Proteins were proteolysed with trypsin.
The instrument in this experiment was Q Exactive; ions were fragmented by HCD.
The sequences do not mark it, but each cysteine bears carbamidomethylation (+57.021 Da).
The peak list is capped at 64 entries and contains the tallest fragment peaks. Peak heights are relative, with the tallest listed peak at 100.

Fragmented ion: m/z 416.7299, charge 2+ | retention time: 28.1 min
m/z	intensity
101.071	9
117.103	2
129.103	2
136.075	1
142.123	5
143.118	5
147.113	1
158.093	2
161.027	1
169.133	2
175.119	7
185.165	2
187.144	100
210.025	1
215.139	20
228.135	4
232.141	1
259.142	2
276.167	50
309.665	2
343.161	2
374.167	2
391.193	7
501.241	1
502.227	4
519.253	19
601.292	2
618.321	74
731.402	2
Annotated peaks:
| m/z | ion |
|---|---|
| 175.12 | y1 |
| 391.19 | y3 |
| 519.25 | y4 |
| 618.32 | y5 |
| 309.67 | y5^2 |
| 731.40 | y6 |
| 215.14 | b2 |
| 158.09 | y1-NH3 |
| 374.17 | y3-NH3 |
| 501.24 | y4-H2O |
| 502.23 | y4-NH3 |
| 601.29 | y5-NH3 |
| 187.14 | a2 |
| 228.14 | internal VQ |
| 101.07 | Q immonium |
Proposed peptide: TLVQESR
ID confidence: 99%
Molecular formula: C34H61N11O13
Calculated monoisotopic mass: 831.4450 Da
Backbone bonds with an ion: 5 of 6
Residues the ladder does not order: E5-S6